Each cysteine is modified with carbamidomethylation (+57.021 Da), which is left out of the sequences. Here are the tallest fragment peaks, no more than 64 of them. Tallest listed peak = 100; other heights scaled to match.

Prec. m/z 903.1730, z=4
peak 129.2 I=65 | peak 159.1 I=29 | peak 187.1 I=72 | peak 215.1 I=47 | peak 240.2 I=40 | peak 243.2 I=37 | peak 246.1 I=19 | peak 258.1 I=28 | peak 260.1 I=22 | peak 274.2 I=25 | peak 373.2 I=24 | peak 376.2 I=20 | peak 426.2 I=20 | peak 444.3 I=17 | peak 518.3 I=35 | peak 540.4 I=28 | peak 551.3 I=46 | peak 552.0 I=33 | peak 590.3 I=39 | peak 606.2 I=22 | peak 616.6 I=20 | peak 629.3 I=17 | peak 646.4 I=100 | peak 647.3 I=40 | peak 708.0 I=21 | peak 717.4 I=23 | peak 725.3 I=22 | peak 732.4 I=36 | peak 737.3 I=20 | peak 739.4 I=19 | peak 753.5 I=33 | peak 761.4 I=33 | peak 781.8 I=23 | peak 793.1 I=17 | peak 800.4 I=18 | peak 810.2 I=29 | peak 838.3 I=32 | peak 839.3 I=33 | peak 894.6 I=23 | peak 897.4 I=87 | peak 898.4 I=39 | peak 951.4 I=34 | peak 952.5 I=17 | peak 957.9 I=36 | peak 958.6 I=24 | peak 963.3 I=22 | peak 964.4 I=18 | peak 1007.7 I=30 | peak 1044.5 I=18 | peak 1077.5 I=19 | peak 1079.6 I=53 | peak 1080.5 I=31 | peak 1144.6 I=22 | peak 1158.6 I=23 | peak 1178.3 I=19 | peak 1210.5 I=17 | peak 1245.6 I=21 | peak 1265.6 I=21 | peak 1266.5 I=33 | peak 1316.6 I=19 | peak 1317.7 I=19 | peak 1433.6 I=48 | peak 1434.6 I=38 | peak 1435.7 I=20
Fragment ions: -
Best hit: unassigned

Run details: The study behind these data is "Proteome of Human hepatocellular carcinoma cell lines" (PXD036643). In terms of species, the sample is from Homo sapiens. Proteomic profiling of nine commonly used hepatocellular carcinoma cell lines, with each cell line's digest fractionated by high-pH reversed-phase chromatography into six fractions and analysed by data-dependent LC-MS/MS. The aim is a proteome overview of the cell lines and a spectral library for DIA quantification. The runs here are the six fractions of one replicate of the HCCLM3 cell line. Sample details: run type: fraction series; strain: HCCLM3; material: cultured cells; health: hepatocellular carcinoma; medium: DMEM with 10% fetal bovine serum; extract: whole-cell lysate tryptic peptides, high-pH reversed-phase fractionated; fraction: 1. Protease: trypsin. The instrument was Q Exactive HF, and the fragmentation method was HCD. Fragment masses are of low resolution, good to about 0.5 m/z.